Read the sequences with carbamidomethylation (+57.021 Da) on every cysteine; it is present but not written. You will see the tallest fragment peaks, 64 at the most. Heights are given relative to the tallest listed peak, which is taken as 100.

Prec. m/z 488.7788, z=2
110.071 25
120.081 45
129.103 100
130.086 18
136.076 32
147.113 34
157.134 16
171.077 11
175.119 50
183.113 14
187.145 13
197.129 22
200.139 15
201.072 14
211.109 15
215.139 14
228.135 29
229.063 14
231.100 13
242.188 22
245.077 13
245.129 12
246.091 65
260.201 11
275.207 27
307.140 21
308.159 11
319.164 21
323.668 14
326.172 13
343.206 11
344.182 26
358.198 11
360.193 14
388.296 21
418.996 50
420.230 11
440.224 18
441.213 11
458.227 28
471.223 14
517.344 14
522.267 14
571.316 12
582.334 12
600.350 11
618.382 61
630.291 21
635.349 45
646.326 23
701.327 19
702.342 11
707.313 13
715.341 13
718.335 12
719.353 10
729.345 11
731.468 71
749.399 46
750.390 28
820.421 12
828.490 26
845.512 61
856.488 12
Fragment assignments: 129.103: y1-H2O, 130.086: y1-NH3, 147.113: y1, 229.063: b2-NH3, 246.091: b2, 275.207: y2, 326.172: internal LTE-H2O, 344.182: internal LTE, 388.296: y3, 458.227: internal NLTE, 517.344: y4, 618.382: y5, 702.342: b6, 731.468: y6, 828.490: y7-NH3, 845.512: y7
Sequence: MNLTELKK
Match confidence: very high, 99%
Modified residues: none
Chemical formula: C42H77N11O13S
Theoretical neutral mass: 975.5423 Da
Mass error: +0.8 ppm
Matched intensity: 39%
Bonds covered: 7 of 7
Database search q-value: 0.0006
Observed mass: 975.543 Da
Order not fixed by the main ion series: none

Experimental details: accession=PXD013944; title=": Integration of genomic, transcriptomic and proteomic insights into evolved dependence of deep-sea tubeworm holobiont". Recorded for this sample: organism: Paraescarpia echinospica with endosymbiont; material: trophosome; setting: deep-sea cold seep. Proteins were subjected to digestion with trypsin. Data were collected on LTQ Orbitrap.